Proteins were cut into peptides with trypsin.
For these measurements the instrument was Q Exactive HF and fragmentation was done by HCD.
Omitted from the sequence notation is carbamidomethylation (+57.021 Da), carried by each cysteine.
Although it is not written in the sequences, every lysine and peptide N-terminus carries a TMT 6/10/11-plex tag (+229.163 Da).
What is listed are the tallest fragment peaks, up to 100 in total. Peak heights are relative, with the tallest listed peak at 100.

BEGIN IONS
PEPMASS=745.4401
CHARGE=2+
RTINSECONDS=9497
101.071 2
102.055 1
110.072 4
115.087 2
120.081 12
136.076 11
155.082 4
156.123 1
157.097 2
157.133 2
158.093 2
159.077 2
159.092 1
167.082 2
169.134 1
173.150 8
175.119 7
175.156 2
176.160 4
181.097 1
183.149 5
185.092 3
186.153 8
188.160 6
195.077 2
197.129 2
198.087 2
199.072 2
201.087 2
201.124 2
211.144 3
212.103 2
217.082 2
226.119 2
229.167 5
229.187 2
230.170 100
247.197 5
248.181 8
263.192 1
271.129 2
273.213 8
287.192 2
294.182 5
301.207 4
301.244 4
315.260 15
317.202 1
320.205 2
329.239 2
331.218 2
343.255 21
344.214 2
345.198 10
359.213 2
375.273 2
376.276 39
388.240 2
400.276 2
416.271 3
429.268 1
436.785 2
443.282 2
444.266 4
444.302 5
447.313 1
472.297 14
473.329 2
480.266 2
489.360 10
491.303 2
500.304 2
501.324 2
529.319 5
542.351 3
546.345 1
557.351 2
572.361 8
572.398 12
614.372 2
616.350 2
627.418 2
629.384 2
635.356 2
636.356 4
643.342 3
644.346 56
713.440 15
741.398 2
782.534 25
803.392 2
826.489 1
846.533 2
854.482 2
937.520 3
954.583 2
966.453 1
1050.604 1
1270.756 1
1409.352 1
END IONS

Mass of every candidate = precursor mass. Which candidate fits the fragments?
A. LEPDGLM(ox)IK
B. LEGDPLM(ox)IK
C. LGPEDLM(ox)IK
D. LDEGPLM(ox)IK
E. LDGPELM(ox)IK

Best fit: B
Count of matched b and y ions: 6 for A, 9 for B, 6 for C, 7 for D and 5 for E.

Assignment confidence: 99%
Marked peaks: 376.28: y1+, 489.36: y2+, 846.53: y5+, 343.26: b1+, 472.30: b2+, 529.32: b3+, 644.35: b4+, 741.40: b5+, 854.48: b6+, 572.40: y3-CH4SO+, 782.53: y5-CH4SO+, 954.58: y7-CH4SO+, 937.52: b7-CH4SO+, 1050.60: b8-CH4SO+, 315.26: a1+, 444.30: a2+, 501.32: a3+, 616.35: a4+, 826.49: a6+, 713.44: precursor-CH4SO++, 102.06: imm E, 230.17: intact tag